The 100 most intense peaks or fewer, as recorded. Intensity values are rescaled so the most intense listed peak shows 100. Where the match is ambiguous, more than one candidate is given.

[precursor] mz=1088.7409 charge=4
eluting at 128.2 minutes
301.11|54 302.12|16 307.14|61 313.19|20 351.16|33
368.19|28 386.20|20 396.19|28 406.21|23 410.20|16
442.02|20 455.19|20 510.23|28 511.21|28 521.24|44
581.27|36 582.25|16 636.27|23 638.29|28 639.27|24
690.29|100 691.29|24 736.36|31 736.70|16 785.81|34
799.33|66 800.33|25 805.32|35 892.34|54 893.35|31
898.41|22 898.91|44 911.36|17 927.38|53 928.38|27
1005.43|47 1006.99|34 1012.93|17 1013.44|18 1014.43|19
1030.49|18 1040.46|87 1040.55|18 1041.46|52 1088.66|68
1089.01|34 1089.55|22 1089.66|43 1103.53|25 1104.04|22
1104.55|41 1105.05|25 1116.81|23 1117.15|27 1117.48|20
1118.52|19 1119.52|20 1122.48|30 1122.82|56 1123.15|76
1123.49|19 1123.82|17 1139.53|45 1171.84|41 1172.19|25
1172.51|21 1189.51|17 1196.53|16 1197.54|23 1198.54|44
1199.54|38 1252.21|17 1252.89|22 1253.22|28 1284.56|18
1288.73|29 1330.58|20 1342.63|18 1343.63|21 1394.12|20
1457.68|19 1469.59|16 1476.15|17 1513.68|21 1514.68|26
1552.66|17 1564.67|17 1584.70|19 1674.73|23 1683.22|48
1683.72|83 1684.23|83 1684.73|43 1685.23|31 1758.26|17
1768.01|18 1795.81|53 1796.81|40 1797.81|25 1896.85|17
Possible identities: {"ENGLNAGLAFPTGC(cam)SLNHC(cam)AAHYTPNAGDTTVLQYDDVC(cam)K": "90%"}
Formula: C184H279N53O64S3
Precursor error: -0.5 ppm
Intensity explained: 49%
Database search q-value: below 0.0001
Source protein: Methionine aminopeptidase 2 (METAP2, A0A671WX45)
Position in protein: 228-267
Organism: Sparus aurata
Observed mass: 4350.934 Da
Order taken from the database: E1-G3, L4-F10, P11-Y23, P25-N26, G28-T31, C39-K40
Peak identities:
301.11 → b3
302.12 → b3 M+1
307.14 → y2
313.19 → internal AGLA
396.19 → b4-18
406.21 → y3
455.19 → y7-18^2
510.23 → b5-18
511.21 → b5-17
521.24 → y4
581.27 → b6-18
582.25 → b6-17
636.27 → y5
638.29 → b7-18
639.27 → b7-17
799.33 → y6
800.33 → y6 M+1
898.41 → y16^2
898.91 → y16^2 M+1
927.38 → y7
928.38 → y7 M+1
1040.46 → y8
1041.46 → y8 M+1
1122.48 → y30^3
1122.82 → y30^3 M+1
1123.15 → y30^3 M+2
1123.49 → y30^3 M+3
1139.53 → y9
1513.68 → y13
1514.68 → y13 M+1
1584.70 → y14
1674.73 → y30-17^2
1683.22 → y30^2
1683.72 → y30^2 M+1
1684.23 → y30^2 M+2
1684.73 → y30^2 M+3
1795.81 → y16
1796.81 → y16 M+1
1797.81 → y16 M+2
1896.85 → y17

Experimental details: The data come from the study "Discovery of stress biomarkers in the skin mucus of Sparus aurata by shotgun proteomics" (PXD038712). The sample is from Sparus aurata. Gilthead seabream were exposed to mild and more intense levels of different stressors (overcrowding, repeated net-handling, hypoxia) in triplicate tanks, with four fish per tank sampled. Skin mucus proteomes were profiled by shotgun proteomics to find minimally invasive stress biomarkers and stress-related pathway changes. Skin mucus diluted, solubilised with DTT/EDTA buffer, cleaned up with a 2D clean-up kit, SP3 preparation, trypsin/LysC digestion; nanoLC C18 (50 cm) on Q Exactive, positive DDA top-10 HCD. The sample: material: skin mucus; treatment: hypoxia. Proteins were subjected to digestion with trypsin. Instrument of acquisition: Q Exactive.